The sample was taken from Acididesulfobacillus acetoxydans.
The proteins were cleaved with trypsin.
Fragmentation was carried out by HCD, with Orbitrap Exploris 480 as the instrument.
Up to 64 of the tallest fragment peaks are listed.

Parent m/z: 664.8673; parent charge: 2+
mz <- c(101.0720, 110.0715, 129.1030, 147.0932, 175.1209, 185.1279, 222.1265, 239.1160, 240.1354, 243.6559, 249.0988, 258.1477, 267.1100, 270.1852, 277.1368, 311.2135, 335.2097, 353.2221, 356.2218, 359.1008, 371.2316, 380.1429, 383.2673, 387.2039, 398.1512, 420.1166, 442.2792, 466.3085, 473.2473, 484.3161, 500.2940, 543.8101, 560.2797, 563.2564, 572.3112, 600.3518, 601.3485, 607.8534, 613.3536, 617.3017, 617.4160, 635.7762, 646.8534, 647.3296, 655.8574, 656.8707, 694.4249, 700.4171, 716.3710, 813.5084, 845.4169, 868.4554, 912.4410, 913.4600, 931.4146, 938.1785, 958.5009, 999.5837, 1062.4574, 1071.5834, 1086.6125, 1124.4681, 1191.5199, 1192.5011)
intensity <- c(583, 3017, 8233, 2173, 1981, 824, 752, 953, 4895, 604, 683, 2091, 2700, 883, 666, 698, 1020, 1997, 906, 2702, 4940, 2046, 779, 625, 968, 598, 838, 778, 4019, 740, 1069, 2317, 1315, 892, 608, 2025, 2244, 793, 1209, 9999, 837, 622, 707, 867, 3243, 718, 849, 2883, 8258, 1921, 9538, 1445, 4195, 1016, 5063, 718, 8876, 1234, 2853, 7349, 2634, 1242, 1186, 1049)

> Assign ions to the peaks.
{"y1 +R": 175.1209, "y4 +PNS": 473.2473, "y5 +S": 560.2797, "y6 +G": 617.3017, "y7 +V": 716.3710, "y8 +E": 845.4169, "y9 +L": 958.5009, "y10 +L": 1071.5834, "y11(2+) +K": 600.3518, "b2 +EK": 258.1477, "b3 +L": 371.2316, "b4 +L": 484.3161, "b5 +E": 613.3536, "b2-H2O": 240.1354, "b3-H2O": 353.2221, "b4-H2O": 466.3085, "b6-H2O": 694.4249, "precursor-H2O(2+)": 655.8574, "internal LLE": 356.2218}

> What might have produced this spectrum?
EKLLEVGSPNSR
Estimated confidence: near certain
Alternatives: n/a

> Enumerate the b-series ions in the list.
b2, b3, b4 and b5.

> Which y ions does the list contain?
y1, y4, y5, y6, y7, y8, y9, y10 and y11.